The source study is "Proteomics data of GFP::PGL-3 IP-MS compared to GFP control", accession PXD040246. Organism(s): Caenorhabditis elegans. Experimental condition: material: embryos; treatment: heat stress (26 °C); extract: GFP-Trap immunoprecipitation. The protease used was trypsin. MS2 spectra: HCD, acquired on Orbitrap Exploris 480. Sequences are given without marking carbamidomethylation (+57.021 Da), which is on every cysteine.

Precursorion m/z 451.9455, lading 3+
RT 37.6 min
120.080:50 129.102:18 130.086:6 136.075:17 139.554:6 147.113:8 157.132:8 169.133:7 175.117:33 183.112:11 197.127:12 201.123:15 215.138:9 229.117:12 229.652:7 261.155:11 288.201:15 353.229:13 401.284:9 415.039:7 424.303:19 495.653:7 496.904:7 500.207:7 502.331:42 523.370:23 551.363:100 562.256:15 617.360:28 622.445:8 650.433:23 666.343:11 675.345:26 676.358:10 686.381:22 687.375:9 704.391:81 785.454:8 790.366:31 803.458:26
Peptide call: RPVVVVSDTILR (secure, 99%)
PTMs: none | Molecular formula: C60H108N18O17 | Error: +0.5 ppm | Share of listed intensity explained: 58% | Bond coverage: 8 of 11 | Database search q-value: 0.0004 | Protein match: ubiquitinyl hydrolase 1 (otub-2, Q9N4T5) | Organism: Caenorhabditis elegans | Order not fixed by the main ion series: R1-V3
Marked peaks: {"int PV-CO": 169.133, "y1": 175.117, "int PV": 197.127, "int TI": 215.138, "y2": 288.201, "b3": 353.229, "y3": 401.284, "y4": 502.331, "a5": 523.370, "b5": 551.363, "y5": 617.360, "b6": 650.433, "y6-H2O": 686.381, "y6": 704.391, "y7-H2O": 785.454, "y7": 803.458}